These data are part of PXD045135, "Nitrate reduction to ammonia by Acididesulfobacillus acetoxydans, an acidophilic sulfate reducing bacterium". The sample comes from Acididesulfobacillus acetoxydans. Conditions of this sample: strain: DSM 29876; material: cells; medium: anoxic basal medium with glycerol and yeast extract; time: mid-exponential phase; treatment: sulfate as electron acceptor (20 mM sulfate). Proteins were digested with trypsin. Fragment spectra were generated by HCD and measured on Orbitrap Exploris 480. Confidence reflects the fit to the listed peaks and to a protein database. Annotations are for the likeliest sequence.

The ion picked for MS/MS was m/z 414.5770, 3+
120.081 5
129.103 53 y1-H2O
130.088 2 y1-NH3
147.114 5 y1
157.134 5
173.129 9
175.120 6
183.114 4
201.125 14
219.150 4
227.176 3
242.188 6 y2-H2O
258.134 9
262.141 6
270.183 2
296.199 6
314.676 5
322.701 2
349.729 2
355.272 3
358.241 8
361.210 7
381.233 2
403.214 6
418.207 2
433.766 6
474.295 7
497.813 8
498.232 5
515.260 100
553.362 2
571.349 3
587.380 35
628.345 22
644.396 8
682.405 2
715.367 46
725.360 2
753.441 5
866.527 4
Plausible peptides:
1) [Gln->pyro-Glu]-QGDTLKVEKLK, probability 60%